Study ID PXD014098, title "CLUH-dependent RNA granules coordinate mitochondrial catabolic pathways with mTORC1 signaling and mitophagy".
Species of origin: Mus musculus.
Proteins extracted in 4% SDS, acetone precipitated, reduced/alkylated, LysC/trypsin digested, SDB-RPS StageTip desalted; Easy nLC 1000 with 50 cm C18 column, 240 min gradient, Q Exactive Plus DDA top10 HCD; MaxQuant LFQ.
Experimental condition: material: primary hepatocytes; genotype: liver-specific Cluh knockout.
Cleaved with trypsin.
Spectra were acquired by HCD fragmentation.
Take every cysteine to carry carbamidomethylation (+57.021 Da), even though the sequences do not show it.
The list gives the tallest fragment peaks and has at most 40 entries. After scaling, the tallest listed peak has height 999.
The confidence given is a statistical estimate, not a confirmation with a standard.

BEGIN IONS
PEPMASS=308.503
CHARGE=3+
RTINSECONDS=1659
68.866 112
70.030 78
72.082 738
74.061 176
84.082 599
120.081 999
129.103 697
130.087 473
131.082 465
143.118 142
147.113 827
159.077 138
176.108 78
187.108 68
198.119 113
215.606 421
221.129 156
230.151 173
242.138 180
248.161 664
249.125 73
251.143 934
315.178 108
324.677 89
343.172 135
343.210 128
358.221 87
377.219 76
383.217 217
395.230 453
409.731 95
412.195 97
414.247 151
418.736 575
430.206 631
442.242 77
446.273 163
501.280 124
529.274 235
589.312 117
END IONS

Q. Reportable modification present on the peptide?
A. Negative.

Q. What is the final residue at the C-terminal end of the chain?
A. K, lysine.

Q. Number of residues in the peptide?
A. The peptide is 8 residues long.

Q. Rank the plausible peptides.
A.
  SARDVFTK (confidence 99%)

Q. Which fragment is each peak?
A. [(147.113, "y1"), (74.061, "y1++"), (248.161, "y2"), (395.230, "y3"), (198.119, "y3++"), (383.217, "y6++"), (418.736, "y7++"), (159.077, "b2"), (315.178, "b3"), (430.206, "b4"), (215.606, "b4++"), (529.274, "b5"), (129.103, "y1-H2O"), (130.087, "y1-NH3"), (230.151, "y2-H2O"), (377.219, "y3-H2O"), (409.731, "y7-H2O++"), (412.195, "b4-H2O"), (131.082, "a2"), (501.280, "a5"), (221.129, "int FT-CO"), (249.125, "int FT"), (343.172, "int ARD"), (442.242, "int ARDV"), (72.082, "Imm-V"), (84.082, "Imm-K-NH3"), (120.081, "Imm-F")]